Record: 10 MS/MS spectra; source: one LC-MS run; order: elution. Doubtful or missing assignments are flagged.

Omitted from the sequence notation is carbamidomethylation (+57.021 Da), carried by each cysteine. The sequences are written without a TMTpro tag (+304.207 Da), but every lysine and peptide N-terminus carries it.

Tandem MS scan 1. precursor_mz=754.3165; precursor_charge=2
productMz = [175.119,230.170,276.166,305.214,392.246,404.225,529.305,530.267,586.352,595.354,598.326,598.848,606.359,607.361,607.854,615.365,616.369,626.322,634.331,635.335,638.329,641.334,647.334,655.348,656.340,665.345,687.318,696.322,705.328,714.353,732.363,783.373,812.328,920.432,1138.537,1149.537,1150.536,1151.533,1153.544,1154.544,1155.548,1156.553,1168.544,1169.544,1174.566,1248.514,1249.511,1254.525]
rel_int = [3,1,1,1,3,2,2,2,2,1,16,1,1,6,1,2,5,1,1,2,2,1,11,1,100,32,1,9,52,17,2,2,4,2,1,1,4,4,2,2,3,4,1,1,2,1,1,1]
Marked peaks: 175.119 = y1 +R | 276.166 = y2 +T | 404.225 = y3 +Q | 812.328 = y7 | 392.246 = b1 +S | 529.305 = b2 +H | 530.267 = y5-98 | 714.353 = y7-98 | 598.326 = b3-98 | 705.328 = precursor-98^2+ | 305.214 = cleaved tag
Best candidate: SHS(ph)PSGS(ph)QTR
Probability: 80%
Competing matches: SHS(ph)PS(ph)GSQTR [15%]
From protein: E3 ubiquitin-protein ligase RBBP6 (RBBP6, Q7Z6E9) | Neutral mass: 1506.618 Da

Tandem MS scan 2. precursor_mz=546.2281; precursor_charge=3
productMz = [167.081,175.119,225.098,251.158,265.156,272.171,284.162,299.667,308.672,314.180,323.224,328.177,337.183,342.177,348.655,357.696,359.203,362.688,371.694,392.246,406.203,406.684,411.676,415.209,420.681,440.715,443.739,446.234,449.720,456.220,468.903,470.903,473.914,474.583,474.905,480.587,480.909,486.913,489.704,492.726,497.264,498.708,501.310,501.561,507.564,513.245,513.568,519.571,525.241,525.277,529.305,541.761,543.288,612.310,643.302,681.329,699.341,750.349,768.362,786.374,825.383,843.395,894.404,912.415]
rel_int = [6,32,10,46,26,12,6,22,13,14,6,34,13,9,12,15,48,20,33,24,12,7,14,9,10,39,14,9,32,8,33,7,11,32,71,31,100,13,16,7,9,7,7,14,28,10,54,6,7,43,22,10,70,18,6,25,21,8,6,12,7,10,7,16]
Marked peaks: 175.119 = y1 +R | 359.203 = y3 +PS | 446.234 = y4 +S | 543.288 = y5 +P | 392.246 = b1 +S | 529.305 = b2 +H | 265.156 = b2^2+ | 348.655 = b3^2+ +S(ph) | 420.681 = b5^2+ +GS | 342.177 = y3-17 | 525.277 = y5-18 | 612.310 = y6-98 | 699.341 = y7-98 | 786.374 = y8-98 | 843.395 = y9-98 | 299.667 = b3-98^2+ | 328.177 = b4-98^2+ | 371.694 = b5-98^2+ | 411.676 = b5-18^2+ | 415.209 = b6-98^2+ | 498.708 = b7-98^2+ | 501.310 = a2 | 513.568 = precursor-98^3+
Best candidate: SHS(ph)GSSS(ph)PSPSR
Probability: 98%
Competing matches: none
Modifications: phosphorylation on S3 and phosphorylation on S7 | From protein: Serine/arginine repetitive matrix protein 2 (SRRM2, Q9UQ35) | Neutral mass: 1635.662 Da

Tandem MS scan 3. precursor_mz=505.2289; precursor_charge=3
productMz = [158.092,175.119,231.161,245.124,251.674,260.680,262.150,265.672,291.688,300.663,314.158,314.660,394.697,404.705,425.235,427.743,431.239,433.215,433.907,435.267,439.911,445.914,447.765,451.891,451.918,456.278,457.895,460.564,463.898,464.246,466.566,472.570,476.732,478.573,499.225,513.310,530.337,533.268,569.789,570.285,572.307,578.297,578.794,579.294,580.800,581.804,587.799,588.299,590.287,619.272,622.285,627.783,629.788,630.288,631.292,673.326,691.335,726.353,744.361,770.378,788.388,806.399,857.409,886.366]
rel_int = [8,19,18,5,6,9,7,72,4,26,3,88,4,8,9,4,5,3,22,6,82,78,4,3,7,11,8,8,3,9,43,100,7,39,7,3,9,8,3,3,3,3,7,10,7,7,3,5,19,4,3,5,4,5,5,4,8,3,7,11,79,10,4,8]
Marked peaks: 175.119 = y1 +R | 262.150 = y2 +S | 464.246 = y4 +TT | 886.366 = y8 | 231.161 = b1^2+ +R | 314.660 = b2^2+ +S(ph) | 158.092 = y1-17 | 245.124 = y2-17 | 533.268 = y5-98 | 590.287 = y6-98 | 691.335 = y7-98 | 788.388 = y8-98 | 394.697 = y8-98^2+ | 530.337 = b2-98 | 265.672 = b2-98^2+ | 404.705 = b4-18^2+ | 433.215 = b5-18^2+ | 476.732 = b6-98^2+ | 472.570 = precursor-98^3+ | 499.225 = precursor-18^3+
Best candidate: RS(ph)PTGS(ph)TTSR
Probability: 70%
Competing matches: RS(ph)PT(ph)GSTTSR [25%]
From protein: CLIP-associating protein 1 (CLASP1, Q7Z460) | Neutral mass: 1512.665 Da

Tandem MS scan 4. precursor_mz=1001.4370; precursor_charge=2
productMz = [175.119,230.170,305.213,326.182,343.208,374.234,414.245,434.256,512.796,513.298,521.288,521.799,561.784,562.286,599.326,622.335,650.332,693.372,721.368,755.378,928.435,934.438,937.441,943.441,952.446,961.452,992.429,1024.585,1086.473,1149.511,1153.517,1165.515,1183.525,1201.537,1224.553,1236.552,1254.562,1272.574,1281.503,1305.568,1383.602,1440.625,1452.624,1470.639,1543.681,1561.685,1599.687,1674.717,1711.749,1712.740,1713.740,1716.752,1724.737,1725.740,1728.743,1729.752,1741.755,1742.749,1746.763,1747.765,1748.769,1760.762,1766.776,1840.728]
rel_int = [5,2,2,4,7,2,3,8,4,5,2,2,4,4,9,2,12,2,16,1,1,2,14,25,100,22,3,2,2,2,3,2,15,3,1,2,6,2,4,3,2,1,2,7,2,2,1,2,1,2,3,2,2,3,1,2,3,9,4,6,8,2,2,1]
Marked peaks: 175.119 = y1 +R | 343.208 = y3 +PA | 414.245 = y4 +A | 599.326 = y7 +GGA | 1281.503 = y14 | 434.256 = b1 +E | 521.288 = b2 +S | 650.332 = b3 +E | 721.368 = b4 +A | 1149.511 = b9 | 1236.552 = b10 +S | 326.182 = y3-17 | 755.378 = y9-98 | 1086.473 = y13-98 | 1183.525 = y14-98 | 1254.562 = y15-98 | 1383.602 = y16-98 | 1470.639 = y17-98 | 1305.568 = b11-98 | 1561.685 = b15-98 | 622.335 = a3 | 693.372 = a4 | 952.446 = precursor-98^2+ | 992.429 = precursor-18^2+ | 305.213 = cleaved tag
Best candidate: ESEAPGGGCSS(ph)GGAAPAR
Probability: 85%
Competing matches: ESEAPGGGCS(ph)SGGAAPAR [10%]
Modifications: phosphorylation on S11 | From protein: Sodium- and chloride-dependent GABA transporter 3 (SLC6A11, P48066) | Neutral mass: 2000.859 Da

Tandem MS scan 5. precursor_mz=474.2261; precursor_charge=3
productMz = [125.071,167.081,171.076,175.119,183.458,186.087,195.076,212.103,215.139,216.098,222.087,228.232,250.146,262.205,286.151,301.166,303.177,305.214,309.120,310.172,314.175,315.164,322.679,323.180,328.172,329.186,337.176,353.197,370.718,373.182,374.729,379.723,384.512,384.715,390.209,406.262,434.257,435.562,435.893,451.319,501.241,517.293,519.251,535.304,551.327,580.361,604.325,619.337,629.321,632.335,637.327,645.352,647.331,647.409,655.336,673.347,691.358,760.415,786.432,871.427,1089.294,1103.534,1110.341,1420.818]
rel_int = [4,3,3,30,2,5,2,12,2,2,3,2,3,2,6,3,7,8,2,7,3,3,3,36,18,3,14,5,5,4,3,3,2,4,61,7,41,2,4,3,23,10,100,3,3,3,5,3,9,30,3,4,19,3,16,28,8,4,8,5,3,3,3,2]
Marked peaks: 175.119 = y1 +R | 303.177 = y2 +Q | 390.209 = y3 +S | 519.251 = y4 +E | 632.335 = y5 +L | 434.257 = b1 +E | 535.304 = b2 +T | 286.151 = y2-17 | 373.182 = y3-17 | 501.241 = y4-18 | 517.293 = b2-18 | 604.325 = b3-98 | 691.358 = b4-98 | 406.262 = a1 | 216.098 = int(SQ) | 305.214 = cleaved tag
Best candidate: ETS(ph)SLESQR
Probability: 50%
Competing matches: ETSS(ph)LESQR [50%]
From protein: Probable ribonuclease ZC3H12C (ZC3H12C, Q9C0D7) | Neutral mass: 1419.656 Da

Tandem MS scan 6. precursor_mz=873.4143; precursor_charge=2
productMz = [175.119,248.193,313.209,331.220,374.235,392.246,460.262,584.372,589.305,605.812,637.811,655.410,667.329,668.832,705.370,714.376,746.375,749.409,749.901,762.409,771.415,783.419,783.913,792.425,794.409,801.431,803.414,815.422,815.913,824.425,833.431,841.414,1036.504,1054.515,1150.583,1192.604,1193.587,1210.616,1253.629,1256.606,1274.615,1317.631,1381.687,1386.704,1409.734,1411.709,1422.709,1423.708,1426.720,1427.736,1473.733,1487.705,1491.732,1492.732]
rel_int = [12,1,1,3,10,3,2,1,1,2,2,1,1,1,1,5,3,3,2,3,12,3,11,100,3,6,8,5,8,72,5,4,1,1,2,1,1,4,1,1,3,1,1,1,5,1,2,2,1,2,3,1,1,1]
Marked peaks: 175.119 = y1 +R | 331.220 = y2 +R | 460.262 = y3 +E | 589.305 = y4 +E | 1274.615 = y10 | 637.811 = y10^2+ | 313.209 = y2-18 | 1210.616 = y10-64 | 1256.606 = y10-18 | 605.812 = y10-64^2+ | 584.372 = b3-98 | 655.410 = b4-98 | 1317.631 = b9-98 | 1473.733 = b10-98 | 824.425 = precursor-98^2+ | 841.414 = precursor-64^2+
Best candidate: S(ph)PLAQM(ox)EEERR
Probability: 99%
Competing matches: none
Modifications: phosphorylation on S1 and oxidation on M6 | From protein: Septin-7 (SEPTIN7, Q16181) | Neutral mass: 1744.814 Da

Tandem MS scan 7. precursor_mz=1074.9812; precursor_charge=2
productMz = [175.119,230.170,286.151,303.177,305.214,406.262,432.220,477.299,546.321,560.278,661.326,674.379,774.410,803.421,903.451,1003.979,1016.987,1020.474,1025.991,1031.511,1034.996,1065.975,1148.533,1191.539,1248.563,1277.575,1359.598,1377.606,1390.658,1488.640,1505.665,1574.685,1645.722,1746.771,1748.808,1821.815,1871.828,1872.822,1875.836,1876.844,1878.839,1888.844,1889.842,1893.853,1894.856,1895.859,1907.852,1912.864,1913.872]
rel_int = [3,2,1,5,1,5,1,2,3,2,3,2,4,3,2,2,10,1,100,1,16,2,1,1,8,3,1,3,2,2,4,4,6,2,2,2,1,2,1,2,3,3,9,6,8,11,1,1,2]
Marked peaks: 175.119 = y1 +R | 303.177 = y2 +Q | 432.220 = y3 +E | 560.278 = y4 +Q | 661.326 = y5 +T | 774.410 = y6 +L | 903.451 = y7 +E | 1031.511 = y8 +Q | 1191.539 = y9 +C | 1248.563 = y10 +G | 1377.606 = y11 +E | 1505.665 = y12 +Q | 406.262 = b1 +T | 477.299 = b2 +A | 1488.640 = b10 | 286.151 = y2-17 | 1359.598 = y11-18 | 1574.685 = y13-98 | 1645.722 = y14-98 | 546.321 = b3-98 | 674.379 = b4-98 | 803.421 = b5-98 | 1020.474 = b7-98 | 1148.533 = b8-98 | 1277.575 = b9-98 | 1390.658 = b10-98 | 1748.808 = b13-98 | 1025.991 = precursor-98^2+ | 1065.975 = precursor-18^2+ | 305.214 = cleaved tag
Best candidate: TAS(ph)QEGCQELTQEQR
Probability: 99%
Competing matches: none
Modifications: phosphorylation on S3 | From protein: Peroxisomal ATPase PEX1 (PEX1, O43933) | Neutral mass: 2147.948 Da

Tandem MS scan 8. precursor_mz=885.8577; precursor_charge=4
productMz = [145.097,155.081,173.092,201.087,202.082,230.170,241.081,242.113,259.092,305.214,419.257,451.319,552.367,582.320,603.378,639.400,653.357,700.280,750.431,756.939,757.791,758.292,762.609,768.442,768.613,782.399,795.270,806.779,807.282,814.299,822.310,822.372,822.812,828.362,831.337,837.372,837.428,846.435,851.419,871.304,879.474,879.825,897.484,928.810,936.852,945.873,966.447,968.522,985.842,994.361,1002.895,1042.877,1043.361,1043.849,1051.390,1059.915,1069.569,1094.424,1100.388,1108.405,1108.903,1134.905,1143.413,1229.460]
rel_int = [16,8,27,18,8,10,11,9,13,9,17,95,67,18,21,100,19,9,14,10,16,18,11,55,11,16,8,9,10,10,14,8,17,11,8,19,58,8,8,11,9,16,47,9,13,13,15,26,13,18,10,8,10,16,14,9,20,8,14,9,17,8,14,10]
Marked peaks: 451.319 = y1 +K | 552.367 = y2 +T | 639.400 = y3 +S | 768.442 = y4 +E | 897.484 = y5 +E | 968.522 = y6 +A | 1069.569 = y7 +T | 419.257 = b1 +N | 582.320 = b2 +Y | 653.357 = b3 +A | 782.399 = b4 +E | 806.779 = b10^2+ | 871.304 = b11^2+ +E | 928.810 = b12^2+ +D | 985.842 = b13^2+ +N | 750.431 = y4-18 | 879.474 = y5-18 | 851.419 = b5-98 | 966.447 = b6-98 | 700.280 = b9-98^2+ | 757.791 = b10-98^2+ | 822.310 = b11-98^2+ | 879.825 = b12-98^2+ | 936.852 = b13-98^2+ | 994.361 = b14-98^2+ | 1051.390 = b15-98^2+ | 1108.405 = b16-98^2+ | 145.097 = int(AT-28) | 155.081 = int(AT-18) | 173.092 = int(AT) | 201.087 = int(AE) | 202.082 = int(NS) | 241.081 = int(EE-18) | 259.092 = int(EE) | 305.214 = cleaved tag | 758.292 = b10-98^2+ 13C | 807.282 = b10^2+ 13C | 822.812 = b11-98^2+ 13C | 1108.903 = b16-98^2+ 13C
Best candidate: NYAES(ph)DHS(ph)EDEDNDNNSATAEESTK
Probability: 99%
Competing matches: none
Modifications: phosphorylation on S5 and phosphorylation on S8 | From protein: Arginine-glutamic acid dipeptide repeats protein (RERE, Q9P2R6) | Neutral mass: 3539.402 Da

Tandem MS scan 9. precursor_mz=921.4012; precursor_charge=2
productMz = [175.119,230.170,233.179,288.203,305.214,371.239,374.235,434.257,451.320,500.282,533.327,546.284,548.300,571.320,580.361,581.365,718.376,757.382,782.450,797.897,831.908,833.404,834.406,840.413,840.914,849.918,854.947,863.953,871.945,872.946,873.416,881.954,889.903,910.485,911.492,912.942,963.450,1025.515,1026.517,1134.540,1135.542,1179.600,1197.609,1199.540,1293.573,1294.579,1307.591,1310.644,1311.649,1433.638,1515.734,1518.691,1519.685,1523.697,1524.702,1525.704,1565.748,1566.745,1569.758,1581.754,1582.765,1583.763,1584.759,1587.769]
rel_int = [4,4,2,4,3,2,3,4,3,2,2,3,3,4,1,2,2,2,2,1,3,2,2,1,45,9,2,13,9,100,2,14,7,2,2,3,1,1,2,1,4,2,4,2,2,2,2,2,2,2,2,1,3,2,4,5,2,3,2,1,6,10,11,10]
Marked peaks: 175.119 = y1 +R | 288.203 = y2 +L | 571.320 = y5 +GPE | 1134.540 = y10-64 | 546.284 = b3-98 | 305.214 = cleaved tag
Best candidate: S(ph)GDYSTM(ox)EGPELR
Probability: 55%
Competing matches: SGDY(ph)STM(ox)EGPELR [15%]; SGDYS(ph)TM(ox)EGPELR [10%]; SGDYST(ph)M(ox)EGPELR [5%]
From protein: Rho GTPase-activating protein 39 (ARHGAP39, Q9C0H5) | Neutral mass: 1840.788 Da

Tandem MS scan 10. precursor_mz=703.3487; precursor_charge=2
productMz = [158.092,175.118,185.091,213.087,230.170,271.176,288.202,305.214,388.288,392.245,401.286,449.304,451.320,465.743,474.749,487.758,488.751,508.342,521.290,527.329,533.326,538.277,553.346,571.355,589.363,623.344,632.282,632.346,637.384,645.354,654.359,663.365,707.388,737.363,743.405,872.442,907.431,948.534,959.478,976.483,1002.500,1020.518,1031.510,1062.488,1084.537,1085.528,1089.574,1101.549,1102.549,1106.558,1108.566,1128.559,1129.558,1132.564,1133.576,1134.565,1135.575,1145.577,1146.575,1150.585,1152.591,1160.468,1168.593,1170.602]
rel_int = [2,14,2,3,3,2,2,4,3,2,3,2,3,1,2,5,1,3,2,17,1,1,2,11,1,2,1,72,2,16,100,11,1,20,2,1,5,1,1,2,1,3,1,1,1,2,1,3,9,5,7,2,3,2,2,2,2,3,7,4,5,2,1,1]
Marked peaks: 175.118 = y1 +R | 288.202 = y2 +I | 401.286 = y3 +L | 392.245 = b1 +S | 521.290 = b2 +E | 737.363 = b4 +TD | 158.092 = y1-17 | 271.176 = y2-17 | 571.355 = y5-98 | 907.431 = b6-98 | 1020.518 = b7-98 | 654.359 = precursor-98^2+ | 305.214 = cleaved tag
Best candidate: SETDTS(ph)LIR
Probability: 75%
Competing matches: SETDT(ph)SLIR [25%]
From protein: T-complex protein 1 subunit zeta (CCT6A, P40227) | Neutral mass: 1404.683 Da

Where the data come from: Species of origin: Homo sapiens. Experimental condition: run type: fraction series; extract: Fe-NTA phosphopeptide enrichment; fraction: 17. For digestion, trypsin was used. Spectra from Orbitrap Ascend, fragmentation method HCD.